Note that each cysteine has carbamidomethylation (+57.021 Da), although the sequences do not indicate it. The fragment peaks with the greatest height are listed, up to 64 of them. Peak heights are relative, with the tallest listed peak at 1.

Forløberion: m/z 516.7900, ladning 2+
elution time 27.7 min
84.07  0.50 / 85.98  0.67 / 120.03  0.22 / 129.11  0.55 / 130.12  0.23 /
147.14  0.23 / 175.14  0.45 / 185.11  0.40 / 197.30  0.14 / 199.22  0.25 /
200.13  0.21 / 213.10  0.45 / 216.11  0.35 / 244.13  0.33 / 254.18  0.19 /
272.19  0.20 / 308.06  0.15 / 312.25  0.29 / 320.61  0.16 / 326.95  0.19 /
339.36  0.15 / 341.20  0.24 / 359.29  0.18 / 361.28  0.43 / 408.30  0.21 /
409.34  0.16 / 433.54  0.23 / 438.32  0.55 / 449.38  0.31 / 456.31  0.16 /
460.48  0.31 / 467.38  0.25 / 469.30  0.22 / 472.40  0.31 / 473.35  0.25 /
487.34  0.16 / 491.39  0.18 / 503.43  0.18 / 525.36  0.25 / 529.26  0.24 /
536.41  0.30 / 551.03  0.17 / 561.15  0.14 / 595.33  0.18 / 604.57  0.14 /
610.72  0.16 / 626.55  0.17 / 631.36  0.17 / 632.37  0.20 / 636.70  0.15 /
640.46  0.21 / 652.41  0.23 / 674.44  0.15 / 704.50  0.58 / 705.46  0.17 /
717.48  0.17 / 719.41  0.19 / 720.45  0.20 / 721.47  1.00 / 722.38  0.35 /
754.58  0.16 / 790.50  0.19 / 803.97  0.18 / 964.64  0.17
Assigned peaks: {"129.11": "y1-H2O", "147.14": "y1", "185.11": "a2", "213.10": "b2", "244.13": "y2", "312.25": "b3", "341.20": "y3", "361.28": "y7++", "438.32": "y4", "525.36": "y5", "595.33": "b6", "674.44": "b7-H2O", "721.47": "y7", "722.38": "y7 isotope"}
Top candidate: DPVPVSPPPK
How sure: high
Molecular formula: C48H77N11O14
Intensity explained: 32%
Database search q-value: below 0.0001
Protein: Uncharacterized protein (TGME49_246940, A0A125YH80)
Residues: 202-211
Taxon: Toxoplasma gondii
Precursor neutral mass: 1031.565 Da
Order not fixed by the main ion series: D1-P2, P4-V5

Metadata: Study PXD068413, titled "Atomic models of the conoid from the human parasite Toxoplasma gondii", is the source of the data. Species sampled: Toxoplasma gondii. The digestion used trypsin. The mass spectrometer was Orbitrap Eclipse. The fragment scans are low resolution (about ±0.5 m/z).